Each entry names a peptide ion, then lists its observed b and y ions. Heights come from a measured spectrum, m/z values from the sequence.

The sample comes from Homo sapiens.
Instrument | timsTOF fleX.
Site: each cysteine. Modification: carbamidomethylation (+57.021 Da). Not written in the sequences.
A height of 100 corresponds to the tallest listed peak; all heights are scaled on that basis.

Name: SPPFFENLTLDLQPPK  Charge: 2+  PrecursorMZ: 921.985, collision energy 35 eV
341.2183;72[y3] 429.2133;100[b4]
469.2769;98[y4] 576.2817;49[b5]
582.3610;77[y5] 697.3879;38[y6]
810.4720;100[y7] 819.3672;13[b7]
1024.6038;24[y9] 1261.6100;57[b11]
1374.6940;56[b12]

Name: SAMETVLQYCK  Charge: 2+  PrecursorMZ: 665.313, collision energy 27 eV
419.1595;63[b4] 470.2068;65[y3]
520.2072;53[b5] 598.2654;51[y4]
619.2756;49[b6] 711.3494;100[y5]
732.3597;81[b7] 810.4178;65[y6]
860.4182;83[b8] 911.4655;82[y7]
1040.5081;81[y8] 1171.5486;60[y9]

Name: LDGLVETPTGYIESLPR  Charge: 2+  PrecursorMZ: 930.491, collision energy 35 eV
272.1717;26[y2] 286.1397;31[b3]
385.2558;36[y3] 399.2238;39[b4]
472.2878;72[y4] 498.2922;86[b5]
601.3304;4[y5] 627.3348;100[b6]
714.4145;51[y6] 728.3825;72[b7]
877.4778;27[y7] 926.4829;37[b9]
934.4993;22[y8] 1035.5470;17[y9]
1132.5997;25[y10] 1146.5677;21[b11]
1233.6473;19[y11] 1259.6519;9[b12]
1362.6899;23[y12] 1388.6943;15[b13]
1461.7584;3[y13] 1475.7264;19[b14]
1588.8104;4[b15]

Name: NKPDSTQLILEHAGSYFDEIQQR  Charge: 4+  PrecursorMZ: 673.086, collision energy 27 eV
673.3628;40[y5] 771.3632;52[b7]
788.3897;86[y6] 884.4472;25[b8]
935.4581;16[y7] 951.4733;100[b17²⁺]
1073.5081;88[b19²⁺] 1130.0500;52[b20²⁺]

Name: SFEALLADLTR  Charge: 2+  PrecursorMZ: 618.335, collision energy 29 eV
235.1077;50[b2] 364.1503;73[b3]
389.2507;28[y3] 435.1874;89[b4]
504.2776;60[y4] 548.2715;39[b5]
575.3148;98[y5] 661.3555;34[b6]
688.3988;93[y6] 732.3926;44[b7]
801.4829;78[y7] 872.5200;100[y8]
960.5037;33[b9] 1001.5626;57[y9]
1061.5514;23[b10] 1148.6310;28[y10]

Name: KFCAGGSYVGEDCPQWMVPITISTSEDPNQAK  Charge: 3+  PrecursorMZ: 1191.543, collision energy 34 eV
346.2085;23[y3] 557.3042;79[y5]
672.3311;14[y6] 708.3134;69[b7]
750.8807;29[y14²⁺] 888.4058;47[y8]
987.4026;88[b17²⁺] 989.4534;61[y9]
1027.4666;100[b10] 1036.9368;69[b18²⁺]
1076.4855;40[y10] 1192.5291;84[b21²⁺]
1249.0710;94[b22²⁺] 1290.6172;64[y12]

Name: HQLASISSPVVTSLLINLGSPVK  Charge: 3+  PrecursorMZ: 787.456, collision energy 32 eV
343.2340;70[y3] 430.2660;41[y4]
487.2875;41[y5] 510.7773;55[b10²⁺]
537.2780;40[b5] 560.3115;100[b11²⁺]
600.3715;27[y6] 621.3768;87[y12²⁺]
714.4145;47[y7] 767.4354;63[b15²⁺]
824.4261;20[b8] 827.4985;40[y8]
937.5410;47[b18²⁺] 940.5826;66[y9]
966.0516;33[b19²⁺] 1020.5472;8[b10]
1053.6666;89[y10] 1119.6157;27[b11]
1241.7463;36[y12] 1340.8148;7[y13]